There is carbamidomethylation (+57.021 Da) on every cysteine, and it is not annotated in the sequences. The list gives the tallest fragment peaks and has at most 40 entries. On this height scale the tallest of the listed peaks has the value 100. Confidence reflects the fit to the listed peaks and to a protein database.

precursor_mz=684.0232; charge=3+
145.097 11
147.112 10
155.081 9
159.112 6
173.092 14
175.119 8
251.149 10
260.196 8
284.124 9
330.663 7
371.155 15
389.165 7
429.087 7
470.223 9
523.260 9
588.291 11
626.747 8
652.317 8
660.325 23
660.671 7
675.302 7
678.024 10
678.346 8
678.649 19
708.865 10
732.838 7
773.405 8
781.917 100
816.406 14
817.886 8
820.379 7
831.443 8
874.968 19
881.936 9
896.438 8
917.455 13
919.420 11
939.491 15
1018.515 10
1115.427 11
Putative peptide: ATESVPKDEISERNPHLK
Posterior probability: 0.90
Modifications: none
Elemental formula: C87H144N26O31
Matched intensity: 54%
Protein: GrpE protein homolog (100115704, A0A7M7G9P7)
Position in protein: 136-153
Species: Nasonia vitripennis
Stretches of unproven order: A1-T2, P6-H16
Peak identities: 781.917 [y13++], 874.968 [y15++], 371.155 [b4-H2O], 939.491 [y16++], 173.092 [b2], 145.097 [a2], 251.149 [internal HL], 678.024 [p-H2O+++], 147.112 [y1], 284.124 [b3-H2O], 470.223 [b5-H2O], 155.081 [b2-H2O], 773.405 [y13-NH3++], 831.443 [y14++], 260.196 [y2], 678.346 [p-NH3+++], 389.165 [b4]

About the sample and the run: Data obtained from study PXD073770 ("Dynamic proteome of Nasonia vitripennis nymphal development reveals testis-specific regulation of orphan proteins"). The sample analysed here came from Nasonia vitripennis. The sample was digested using trypsin. The mass spectrometer used for acquisition was Q Exactive HF.